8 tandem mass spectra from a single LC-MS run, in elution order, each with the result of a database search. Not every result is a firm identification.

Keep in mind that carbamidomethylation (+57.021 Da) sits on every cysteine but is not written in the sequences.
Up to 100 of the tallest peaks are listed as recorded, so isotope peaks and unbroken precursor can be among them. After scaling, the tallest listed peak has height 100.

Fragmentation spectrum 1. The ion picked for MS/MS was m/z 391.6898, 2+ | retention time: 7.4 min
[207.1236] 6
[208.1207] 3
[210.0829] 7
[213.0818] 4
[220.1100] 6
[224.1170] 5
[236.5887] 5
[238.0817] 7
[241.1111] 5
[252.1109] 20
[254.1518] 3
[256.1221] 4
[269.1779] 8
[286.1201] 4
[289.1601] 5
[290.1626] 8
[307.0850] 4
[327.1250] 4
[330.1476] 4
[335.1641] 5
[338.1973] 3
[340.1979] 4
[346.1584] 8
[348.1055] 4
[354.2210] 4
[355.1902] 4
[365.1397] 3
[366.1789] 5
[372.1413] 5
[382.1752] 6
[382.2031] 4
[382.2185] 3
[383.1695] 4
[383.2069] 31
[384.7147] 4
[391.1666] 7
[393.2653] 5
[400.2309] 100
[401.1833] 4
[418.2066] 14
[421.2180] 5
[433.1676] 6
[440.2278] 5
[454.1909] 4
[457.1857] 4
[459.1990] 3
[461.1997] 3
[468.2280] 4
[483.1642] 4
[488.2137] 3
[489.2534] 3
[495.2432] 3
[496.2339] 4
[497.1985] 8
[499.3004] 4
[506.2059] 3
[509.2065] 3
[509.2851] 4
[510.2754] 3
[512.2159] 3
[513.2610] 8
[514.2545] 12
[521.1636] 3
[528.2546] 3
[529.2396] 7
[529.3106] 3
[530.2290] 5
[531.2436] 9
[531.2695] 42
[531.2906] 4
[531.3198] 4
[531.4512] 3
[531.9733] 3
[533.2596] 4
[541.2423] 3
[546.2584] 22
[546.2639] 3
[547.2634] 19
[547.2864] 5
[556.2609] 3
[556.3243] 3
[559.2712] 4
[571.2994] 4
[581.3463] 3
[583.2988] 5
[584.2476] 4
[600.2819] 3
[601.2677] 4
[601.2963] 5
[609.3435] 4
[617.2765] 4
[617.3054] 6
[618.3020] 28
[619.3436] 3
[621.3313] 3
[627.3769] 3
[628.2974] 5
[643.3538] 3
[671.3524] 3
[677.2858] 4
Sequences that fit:
#1 GGHMPGAR: highly likely
Modifications: none; Elemental formula: C31H51N13O9S; Observed mass: 781.365 Da; Order not shown by the fragments: G1-H3, P5-R8
Assigned peaks: 224.1170 a3, 252.1109 b3, 286.1201 int(MPG), 365.1397 b4-H2O, 382.2185 y4-H2O, 383.1695 precursor-NH3++, 383.2069 y4-NH3, 400.2309 y4, 514.2545 y5-NH3, 531.2695 y5

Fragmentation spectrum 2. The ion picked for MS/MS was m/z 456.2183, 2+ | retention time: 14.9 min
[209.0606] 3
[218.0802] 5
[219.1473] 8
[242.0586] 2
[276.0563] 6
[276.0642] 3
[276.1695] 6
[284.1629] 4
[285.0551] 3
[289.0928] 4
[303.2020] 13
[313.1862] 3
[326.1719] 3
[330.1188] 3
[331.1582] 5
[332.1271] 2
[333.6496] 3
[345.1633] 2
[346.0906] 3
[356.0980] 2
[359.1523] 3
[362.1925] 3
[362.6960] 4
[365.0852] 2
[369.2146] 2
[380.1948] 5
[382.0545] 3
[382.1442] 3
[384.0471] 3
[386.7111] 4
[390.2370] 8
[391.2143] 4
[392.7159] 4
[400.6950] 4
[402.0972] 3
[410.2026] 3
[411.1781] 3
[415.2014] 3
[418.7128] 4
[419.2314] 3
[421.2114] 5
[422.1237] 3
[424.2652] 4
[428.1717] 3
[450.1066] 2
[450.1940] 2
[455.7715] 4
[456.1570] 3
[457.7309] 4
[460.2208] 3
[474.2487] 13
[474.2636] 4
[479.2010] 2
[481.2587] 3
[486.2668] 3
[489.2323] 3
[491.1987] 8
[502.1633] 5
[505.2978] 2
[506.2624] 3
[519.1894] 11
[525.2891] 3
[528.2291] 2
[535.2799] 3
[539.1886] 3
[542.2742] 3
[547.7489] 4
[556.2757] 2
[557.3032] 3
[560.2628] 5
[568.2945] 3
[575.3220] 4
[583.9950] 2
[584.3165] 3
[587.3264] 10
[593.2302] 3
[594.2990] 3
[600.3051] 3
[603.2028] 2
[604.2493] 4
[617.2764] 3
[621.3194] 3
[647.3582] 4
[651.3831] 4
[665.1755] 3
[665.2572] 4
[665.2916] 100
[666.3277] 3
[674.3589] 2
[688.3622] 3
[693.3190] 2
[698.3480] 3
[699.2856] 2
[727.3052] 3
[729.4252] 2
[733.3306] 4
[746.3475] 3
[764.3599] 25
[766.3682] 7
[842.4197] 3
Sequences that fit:
#1 FVCDSGVK: highly likely
Modifications: only the fixed ones; Elemental formula: C39H62N10O13S; Observed mass: 910.422 Da; Order not shown by the fragments: C3-D4, G6-K8
Assigned peaks: 219.1473 a2, 303.2020 y3, 390.2370 y4, 665.2916 y6, 746.3475 y7-H2O, 764.3599 y7

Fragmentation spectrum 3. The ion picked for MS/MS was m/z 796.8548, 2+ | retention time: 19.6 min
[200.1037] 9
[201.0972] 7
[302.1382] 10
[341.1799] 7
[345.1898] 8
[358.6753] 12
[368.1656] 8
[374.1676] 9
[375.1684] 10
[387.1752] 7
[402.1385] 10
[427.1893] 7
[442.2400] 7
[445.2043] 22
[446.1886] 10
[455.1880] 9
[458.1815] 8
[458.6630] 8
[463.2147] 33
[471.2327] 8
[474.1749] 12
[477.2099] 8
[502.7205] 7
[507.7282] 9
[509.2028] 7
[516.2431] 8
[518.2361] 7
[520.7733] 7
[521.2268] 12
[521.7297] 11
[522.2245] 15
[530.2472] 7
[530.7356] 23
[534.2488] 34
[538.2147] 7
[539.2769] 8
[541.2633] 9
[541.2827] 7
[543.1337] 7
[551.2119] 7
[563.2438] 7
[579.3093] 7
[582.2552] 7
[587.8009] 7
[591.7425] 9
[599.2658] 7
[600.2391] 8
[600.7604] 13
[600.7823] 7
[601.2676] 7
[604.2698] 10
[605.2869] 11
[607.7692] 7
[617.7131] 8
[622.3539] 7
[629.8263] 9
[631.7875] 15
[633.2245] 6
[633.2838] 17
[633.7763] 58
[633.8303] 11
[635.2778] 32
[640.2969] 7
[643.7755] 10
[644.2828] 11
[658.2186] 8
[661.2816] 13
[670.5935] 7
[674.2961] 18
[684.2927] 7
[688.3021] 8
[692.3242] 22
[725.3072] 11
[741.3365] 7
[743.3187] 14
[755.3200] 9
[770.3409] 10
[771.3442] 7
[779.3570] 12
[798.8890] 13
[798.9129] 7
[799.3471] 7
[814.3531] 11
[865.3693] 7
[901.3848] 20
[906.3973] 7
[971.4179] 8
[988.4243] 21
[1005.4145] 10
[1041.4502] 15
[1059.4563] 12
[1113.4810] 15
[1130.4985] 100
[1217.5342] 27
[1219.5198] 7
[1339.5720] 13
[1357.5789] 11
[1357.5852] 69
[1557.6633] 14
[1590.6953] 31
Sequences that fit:
#1 GPVSEADSASSAASSAQA: almost certain
Modifications: none; Elemental formula: C62H101N19O30; Observed mass: 1591.695 Da; Order not shown by the fragments: G1-V3, E5-A6, D7-S8, S15-A18
Assigned peaks: 200.1037 y2-H2O, 341.1799 b4, 374.1676 int(SSAQ), 445.2043 y5-H2O, 446.1886 y5-NH3, 463.2147 y5, 516.2431 y6-H2O, 534.2488 y6, 541.2633 b6, 599.2658 int(PVSEAD), 605.2869 y7, 692.3242 y8, 725.3072 b8-H2O, 743.3187 b8, 779.3570 y9, 814.3531 b9, 901.3848 b10, 988.4243 b11, 1041.4502 b12-H2O, 1059.4563 b12, 1130.4985 b13, 1217.5342 b14, 1339.5720 y15, 1357.5852 b16-H2O

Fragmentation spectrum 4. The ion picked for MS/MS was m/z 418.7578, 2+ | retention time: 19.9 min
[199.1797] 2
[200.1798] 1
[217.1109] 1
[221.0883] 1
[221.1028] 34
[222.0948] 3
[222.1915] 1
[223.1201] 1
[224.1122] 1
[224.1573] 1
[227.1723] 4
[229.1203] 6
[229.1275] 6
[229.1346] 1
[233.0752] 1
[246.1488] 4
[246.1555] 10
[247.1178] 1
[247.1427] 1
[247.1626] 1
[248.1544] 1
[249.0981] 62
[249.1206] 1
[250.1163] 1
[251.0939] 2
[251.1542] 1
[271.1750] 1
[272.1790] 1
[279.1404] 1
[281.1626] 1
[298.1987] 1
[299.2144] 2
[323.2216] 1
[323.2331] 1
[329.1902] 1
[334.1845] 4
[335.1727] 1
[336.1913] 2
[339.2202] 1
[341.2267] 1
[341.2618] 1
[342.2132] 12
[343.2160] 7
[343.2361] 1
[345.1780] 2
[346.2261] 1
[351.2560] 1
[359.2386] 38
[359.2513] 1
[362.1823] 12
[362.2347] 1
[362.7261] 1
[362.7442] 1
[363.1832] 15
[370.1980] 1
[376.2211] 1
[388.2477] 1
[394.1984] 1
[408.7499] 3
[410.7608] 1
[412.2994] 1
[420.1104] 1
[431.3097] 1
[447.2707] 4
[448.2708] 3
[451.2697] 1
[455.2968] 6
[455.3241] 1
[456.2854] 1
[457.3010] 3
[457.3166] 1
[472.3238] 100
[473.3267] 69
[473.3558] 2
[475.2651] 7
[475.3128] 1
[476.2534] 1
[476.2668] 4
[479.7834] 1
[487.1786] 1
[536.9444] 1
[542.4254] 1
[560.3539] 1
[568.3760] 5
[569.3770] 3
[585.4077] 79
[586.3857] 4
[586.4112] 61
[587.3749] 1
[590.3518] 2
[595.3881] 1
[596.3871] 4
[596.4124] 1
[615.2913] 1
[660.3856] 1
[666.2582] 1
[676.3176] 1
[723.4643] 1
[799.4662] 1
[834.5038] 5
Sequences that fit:
#1 HGGLIALR: more likely than not
Observed mass: 835.501 Da
Assigned peaks: 224.1122 a3, 271.1750 y2-NH3, 341.2267 y3-H2O, 342.2132 y3-NH3, 359.2386 y3, 455.2968 y4-NH3, 472.3238 y4, 568.3760 y5-NH3, 569.3770 y5-NH3 isotope, 585.4077 y5, 586.4112 y5 isotope

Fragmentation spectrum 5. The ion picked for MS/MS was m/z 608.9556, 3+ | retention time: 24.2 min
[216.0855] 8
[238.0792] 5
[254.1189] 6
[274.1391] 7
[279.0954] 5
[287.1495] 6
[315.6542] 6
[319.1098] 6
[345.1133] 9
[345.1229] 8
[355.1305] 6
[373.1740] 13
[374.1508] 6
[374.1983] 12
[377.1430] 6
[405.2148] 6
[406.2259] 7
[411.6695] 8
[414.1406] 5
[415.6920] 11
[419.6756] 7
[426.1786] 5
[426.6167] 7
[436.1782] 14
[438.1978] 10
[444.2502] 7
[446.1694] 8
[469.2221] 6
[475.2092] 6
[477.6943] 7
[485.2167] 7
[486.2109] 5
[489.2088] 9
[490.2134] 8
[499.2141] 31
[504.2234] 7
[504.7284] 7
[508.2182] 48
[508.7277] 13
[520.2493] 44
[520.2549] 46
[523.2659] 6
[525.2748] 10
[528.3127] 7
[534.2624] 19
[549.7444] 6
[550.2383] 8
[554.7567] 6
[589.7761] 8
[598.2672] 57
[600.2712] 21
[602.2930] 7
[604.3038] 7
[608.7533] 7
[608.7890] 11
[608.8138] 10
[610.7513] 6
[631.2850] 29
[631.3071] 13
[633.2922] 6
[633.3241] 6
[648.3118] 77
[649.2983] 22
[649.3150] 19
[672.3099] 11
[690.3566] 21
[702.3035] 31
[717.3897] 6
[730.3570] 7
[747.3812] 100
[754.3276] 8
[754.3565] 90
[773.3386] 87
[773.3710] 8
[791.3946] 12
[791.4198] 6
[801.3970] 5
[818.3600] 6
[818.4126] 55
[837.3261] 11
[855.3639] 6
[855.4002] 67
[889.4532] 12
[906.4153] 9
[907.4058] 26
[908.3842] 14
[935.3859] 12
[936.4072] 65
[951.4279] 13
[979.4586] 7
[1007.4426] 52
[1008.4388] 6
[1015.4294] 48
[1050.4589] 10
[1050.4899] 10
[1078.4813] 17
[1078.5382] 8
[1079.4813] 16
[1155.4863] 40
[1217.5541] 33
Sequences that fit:
#1 DVSREDAYAAVQGNAMK: highly likely
Modifications: none; Elemental formula: C75H121N23O28S; Observed mass: 1823.845 Da; Order not shown by the fragments: D1-D6, G13-K17
Assigned peaks: 274.1391 a3, 374.1508 int(GNAM), 374.1983 y7++, 405.2148 int(YAAV), 504.2234 b9++, 504.7284 b9++ isotope, 520.2549 y5, 631.2850 y6-NH3, 648.3118 y6, 649.3150 y6 isotope, 702.3035 b6, 730.3570 y7-NH3, 747.3812 y7, 773.3386 b7, 801.3970 y8-NH3, 818.4126 y8, 889.4532 y9, 936.4072 b8, 1007.4426 b9, 1008.4388 b9 isotope, 1050.4899 a10, 1078.4813 b10, 1079.4813 b10 isotope
Probable second peptide in the scan: TTCTGVEM[+15.9949]FR/2 at m/z 609.27, with 469.2221 y3, 598.2672 y4, 754.3565 y6, 855.4002 y7, 1015.4294 y8

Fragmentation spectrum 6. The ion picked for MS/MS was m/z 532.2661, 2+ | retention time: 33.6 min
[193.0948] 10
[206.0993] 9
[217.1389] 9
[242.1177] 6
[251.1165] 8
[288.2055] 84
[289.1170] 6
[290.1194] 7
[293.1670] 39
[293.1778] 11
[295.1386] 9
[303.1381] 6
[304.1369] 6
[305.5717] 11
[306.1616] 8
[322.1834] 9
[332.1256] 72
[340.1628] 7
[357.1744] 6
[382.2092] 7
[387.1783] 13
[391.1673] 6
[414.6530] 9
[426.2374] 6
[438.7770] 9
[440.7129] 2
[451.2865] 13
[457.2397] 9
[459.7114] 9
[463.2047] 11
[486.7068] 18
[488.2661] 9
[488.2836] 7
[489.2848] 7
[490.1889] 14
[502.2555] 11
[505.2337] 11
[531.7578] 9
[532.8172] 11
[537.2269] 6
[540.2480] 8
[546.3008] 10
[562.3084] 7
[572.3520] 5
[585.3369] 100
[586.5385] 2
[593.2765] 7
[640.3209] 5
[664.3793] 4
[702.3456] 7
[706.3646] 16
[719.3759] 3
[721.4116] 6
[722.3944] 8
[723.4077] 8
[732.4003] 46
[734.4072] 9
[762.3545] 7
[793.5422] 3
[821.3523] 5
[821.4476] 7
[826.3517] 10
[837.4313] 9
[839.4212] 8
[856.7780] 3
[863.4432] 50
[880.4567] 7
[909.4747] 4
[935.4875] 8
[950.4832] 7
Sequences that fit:
#1 AEMFPAEIR: almost certain
Modifications: none; Elemental formula: C47H74N12O14S; Observed mass: 1062.518 Da; Order not shown by the fragments: A1-E2, A6-E7, I8-R9
Assigned peaks: 288.2055 y2, 293.1670 y5++, 304.1369 a3, 332.1256 b3, 488.2836 y4, 585.3369 y5, 732.4003 y6, 863.4432 y7

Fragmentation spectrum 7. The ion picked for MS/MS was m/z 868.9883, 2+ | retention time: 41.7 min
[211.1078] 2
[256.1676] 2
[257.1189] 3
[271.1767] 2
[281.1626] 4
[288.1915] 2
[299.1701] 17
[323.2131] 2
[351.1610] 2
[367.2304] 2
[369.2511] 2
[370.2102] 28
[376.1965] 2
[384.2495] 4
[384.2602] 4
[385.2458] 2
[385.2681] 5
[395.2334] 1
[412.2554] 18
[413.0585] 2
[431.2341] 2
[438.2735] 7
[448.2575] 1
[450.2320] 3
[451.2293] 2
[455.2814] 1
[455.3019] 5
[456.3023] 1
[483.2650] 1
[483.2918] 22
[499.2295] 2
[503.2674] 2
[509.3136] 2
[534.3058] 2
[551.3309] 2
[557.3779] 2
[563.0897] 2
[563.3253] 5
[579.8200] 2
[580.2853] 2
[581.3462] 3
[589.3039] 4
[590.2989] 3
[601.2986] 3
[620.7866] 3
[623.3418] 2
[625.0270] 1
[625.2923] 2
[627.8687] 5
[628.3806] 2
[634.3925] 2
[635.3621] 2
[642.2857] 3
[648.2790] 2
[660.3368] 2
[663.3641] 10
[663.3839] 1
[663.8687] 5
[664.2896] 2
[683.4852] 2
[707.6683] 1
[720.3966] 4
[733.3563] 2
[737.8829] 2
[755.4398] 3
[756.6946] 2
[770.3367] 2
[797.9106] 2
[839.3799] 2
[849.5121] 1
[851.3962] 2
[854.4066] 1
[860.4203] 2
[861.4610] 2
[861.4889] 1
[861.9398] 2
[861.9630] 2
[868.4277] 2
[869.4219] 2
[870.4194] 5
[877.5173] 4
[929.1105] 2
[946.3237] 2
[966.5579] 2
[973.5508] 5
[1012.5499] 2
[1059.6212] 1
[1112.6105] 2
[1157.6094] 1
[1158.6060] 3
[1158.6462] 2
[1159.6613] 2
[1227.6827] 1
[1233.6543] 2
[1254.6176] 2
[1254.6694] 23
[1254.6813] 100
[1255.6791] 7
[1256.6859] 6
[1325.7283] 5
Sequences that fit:
#1 LNAIAPPSISLASAAGGAR: almost certain
Modifications: none; Elemental formula: C75H129N23O24; Observed mass: 1735.962 Da; Order not shown by the fragments: L1-A3, P7-S8, S10-L11, S13-A14, A15-R19
Assigned peaks: 211.1078 b2-NH3, 256.1676 int(AIA), 271.1767 a3, 281.1626 b3-H2O, 299.1701 b3, 370.2102 int(NAIA), 384.2602 a4, 385.2458 int(ISLA), 395.2334 b4-NH3, 412.2554 b4, 431.2341 y5, 483.2918 b5, 563.3253 b6-NH3, 589.3039 y7, 660.3368 y8, 663.3641 y15++, 663.8687 y15++ isotope, 877.5173 b9, 973.5508 y11, 1059.6212 b11-H2O, 1157.6094 y13, 1254.6813 y14, 1255.6791 y14 isotope, 1256.6859 y14 2nd isotope, 1325.7283 y15

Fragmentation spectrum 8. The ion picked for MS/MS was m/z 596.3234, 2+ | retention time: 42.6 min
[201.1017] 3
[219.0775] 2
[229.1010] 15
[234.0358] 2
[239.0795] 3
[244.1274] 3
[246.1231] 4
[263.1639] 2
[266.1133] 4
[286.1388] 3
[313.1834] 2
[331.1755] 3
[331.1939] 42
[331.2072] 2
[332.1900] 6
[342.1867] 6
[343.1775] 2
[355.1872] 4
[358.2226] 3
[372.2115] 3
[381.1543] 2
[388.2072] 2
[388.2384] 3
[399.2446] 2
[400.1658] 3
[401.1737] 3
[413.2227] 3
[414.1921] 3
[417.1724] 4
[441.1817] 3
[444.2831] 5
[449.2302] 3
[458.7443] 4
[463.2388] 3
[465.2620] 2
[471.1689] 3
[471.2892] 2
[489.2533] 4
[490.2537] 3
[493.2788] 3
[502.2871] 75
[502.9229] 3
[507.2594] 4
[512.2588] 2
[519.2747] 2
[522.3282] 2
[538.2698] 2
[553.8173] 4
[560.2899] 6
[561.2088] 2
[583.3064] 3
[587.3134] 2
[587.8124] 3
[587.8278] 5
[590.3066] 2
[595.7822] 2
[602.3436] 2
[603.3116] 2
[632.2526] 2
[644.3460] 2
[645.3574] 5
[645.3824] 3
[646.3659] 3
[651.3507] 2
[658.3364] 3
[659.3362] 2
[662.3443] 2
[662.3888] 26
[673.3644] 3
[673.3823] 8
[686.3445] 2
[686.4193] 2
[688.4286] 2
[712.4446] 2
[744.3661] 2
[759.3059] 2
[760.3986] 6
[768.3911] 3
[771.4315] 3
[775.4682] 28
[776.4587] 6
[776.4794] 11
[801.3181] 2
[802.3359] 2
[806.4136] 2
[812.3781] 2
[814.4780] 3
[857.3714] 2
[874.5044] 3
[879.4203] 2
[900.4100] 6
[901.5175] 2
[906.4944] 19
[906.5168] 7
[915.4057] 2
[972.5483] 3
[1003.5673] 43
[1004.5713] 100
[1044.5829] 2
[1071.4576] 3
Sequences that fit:
#1 STPMIFAIPSK: almost certain
Modifications: none; Elemental formula: C55H90N12O15S; Observed mass: 1190.632 Da; Order not shown by the fragments: S1-T2, F6-A7, P9-K11
Assigned peaks: 229.1010 int(PM), 286.1388 b3, 313.1834 y3-H2O, 331.1939 y3, 342.1867 int(PMI), 388.2384 y7++, 417.1724 b4, 444.2831 y4, 463.2388 int(MIFA), 489.2533 int(PMIF), 493.2788 y9-H2O++, 502.2871 y9++, 512.2588 b5-H2O, 560.2899 int(PMIFA), 587.3134 precursor-H2O++, 587.8124 precursor-NH3++, 645.3574 y6-NH3, 646.3659 y6-NH3 isotope, 662.3888 y6, 775.4682 y7, 906.5168 y8, 1003.5673 y9

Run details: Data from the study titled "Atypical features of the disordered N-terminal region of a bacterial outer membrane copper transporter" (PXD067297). Sample origin: Caulobacter vibrioides NA1000. Recorded for this sample: strain: NA1000; medium: PYE. The proteins underwent trypsin digestion. Mass spectrometer used: timsTOF Pro.